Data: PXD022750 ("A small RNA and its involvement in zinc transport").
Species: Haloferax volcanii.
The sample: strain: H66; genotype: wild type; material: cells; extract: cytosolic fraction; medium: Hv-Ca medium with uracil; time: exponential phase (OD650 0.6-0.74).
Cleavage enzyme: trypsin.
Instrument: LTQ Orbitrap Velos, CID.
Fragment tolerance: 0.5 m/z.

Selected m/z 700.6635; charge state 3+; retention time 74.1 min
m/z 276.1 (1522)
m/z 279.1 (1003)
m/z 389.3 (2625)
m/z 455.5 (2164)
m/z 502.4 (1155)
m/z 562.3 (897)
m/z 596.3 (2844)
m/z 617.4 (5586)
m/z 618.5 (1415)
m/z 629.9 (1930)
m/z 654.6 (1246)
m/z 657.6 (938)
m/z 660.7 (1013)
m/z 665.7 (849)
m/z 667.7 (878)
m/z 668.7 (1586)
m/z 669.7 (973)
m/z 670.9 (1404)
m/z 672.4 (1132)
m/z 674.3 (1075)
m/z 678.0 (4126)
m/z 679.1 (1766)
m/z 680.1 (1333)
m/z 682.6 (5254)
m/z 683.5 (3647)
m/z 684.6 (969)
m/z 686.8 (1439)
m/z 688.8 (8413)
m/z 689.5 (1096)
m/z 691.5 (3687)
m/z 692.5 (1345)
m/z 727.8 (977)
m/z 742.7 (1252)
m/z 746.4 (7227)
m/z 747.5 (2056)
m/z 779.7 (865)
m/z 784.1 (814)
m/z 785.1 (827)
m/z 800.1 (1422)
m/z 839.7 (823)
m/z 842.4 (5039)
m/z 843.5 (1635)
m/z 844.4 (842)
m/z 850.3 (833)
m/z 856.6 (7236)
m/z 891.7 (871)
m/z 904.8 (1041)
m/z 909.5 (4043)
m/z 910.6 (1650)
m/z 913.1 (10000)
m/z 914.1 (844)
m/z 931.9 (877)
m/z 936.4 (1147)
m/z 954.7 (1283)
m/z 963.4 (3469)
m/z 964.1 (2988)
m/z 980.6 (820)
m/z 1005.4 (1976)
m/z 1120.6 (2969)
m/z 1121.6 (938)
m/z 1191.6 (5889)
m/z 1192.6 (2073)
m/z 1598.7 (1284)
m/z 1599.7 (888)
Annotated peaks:
276.1 y2 +TR
389.3 y3 +I
502.4 y4 +L
617.4 y5 +D
746.4 y6 +E
909.5 y7 +Y
455.5 y7++
980.6 y8 +A
629.9 y10++ +YD
842.4 b8
1005.4 b9 +Y
1120.6 b10 +D
1191.6 b11 +A
596.3 b11++
678.0 b12++ +Y
1598.7 b14 +ED
800.1 b14++
856.6 b15++ +L
913.1 b16++ +I
963.4 b17++ +T
618.5 y5 isotope
747.5 y6 isotope
843.5 b8 isotope
910.6 y7 isotope
1121.6 b10 isotope
1192.6 b11 isotope
1599.7 b14 isotope
Match: VGVENEDVYDAYEDLITR (confident, 99%)
Molecular formula: C91H138N22O35 | Share of listed intensity explained: 59% | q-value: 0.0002 | Precursor neutral mass: 2098.969 Da | Order not fixed by the main ion series: V1-V8